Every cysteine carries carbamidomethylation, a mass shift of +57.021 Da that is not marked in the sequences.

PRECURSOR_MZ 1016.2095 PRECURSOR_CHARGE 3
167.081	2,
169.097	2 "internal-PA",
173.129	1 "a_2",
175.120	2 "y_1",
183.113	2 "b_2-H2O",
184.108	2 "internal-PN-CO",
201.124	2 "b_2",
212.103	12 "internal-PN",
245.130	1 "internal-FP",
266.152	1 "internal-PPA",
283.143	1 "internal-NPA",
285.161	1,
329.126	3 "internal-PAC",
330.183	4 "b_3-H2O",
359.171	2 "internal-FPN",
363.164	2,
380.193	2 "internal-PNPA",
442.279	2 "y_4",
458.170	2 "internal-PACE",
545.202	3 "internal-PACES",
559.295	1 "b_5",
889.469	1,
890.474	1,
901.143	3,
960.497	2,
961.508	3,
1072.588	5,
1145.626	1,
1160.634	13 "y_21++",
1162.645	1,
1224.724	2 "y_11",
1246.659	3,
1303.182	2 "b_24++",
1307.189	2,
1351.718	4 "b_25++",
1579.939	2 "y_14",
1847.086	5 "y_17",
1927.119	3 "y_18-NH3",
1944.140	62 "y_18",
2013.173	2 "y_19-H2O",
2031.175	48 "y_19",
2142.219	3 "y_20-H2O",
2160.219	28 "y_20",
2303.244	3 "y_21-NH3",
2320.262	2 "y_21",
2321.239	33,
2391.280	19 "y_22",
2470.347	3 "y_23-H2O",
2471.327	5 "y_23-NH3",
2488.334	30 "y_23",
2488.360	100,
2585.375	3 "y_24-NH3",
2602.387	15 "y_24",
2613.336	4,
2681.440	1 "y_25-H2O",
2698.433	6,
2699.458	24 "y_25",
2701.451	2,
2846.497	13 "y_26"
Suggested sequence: VTFPNPACESPPAVLLEVQGTLQRPLGR
Conf.: high
Mods: only the fixed ones
Calculated monoisotopic mass: 3045.6070 Da
Precursor error: -0.1 ppm
Backbone bonds with an ion: 15 of 27
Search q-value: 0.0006
Protein match: Low-density lipoprotein receptor-related protein 10 (Lrp10, G3HRD1)
Position in protein: 24-51
Precursor neutral mass: 3045.607 Da

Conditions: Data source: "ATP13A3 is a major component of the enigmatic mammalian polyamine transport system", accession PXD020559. The specimen is from Cricetulus griseus. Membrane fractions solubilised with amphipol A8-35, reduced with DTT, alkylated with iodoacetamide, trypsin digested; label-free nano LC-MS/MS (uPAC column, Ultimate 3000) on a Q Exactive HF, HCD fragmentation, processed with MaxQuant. The peptides come from proteins digested with trypsin. Instrument = Q Exactive HF. The peak lists were processed by MaxQuant, which moves fragments of known charge to their 1+ m/z.